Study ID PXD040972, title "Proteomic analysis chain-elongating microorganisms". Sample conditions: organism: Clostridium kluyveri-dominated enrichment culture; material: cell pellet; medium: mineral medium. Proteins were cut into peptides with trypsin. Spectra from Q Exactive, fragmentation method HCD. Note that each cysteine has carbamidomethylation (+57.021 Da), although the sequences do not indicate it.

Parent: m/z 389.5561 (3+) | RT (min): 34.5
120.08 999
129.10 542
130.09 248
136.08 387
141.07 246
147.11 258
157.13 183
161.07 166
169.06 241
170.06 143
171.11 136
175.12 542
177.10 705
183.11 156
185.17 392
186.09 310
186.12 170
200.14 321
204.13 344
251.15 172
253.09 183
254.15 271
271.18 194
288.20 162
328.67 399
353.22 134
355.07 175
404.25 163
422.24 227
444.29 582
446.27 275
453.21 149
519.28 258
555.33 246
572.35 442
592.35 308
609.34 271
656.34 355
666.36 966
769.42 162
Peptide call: ANIVIHDSIGK
Assignment confidence: 99%
Molecular formula: C51H87N15O16
Theoretical neutral mass: 1165.6455 Da
Error: +0.8 ppm
Intensity explained: 30%
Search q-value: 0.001
Order not fixed by the main ion series: A1-N2, I3-V4, S8-I9
Identified fragments: 129.10 = y1-H2O, 130.09 = y1-NH3, 147.11 = y1, 169.06 = b2-NH3, 186.09 = b2, 186.12 = y2-H2O, 204.13 = y2, 271.18 = a3, 328.67 = y6++, 404.25 = y4, 453.21 = internal IHDS, 519.28 = y5, 656.34 = y6, 769.42 = y7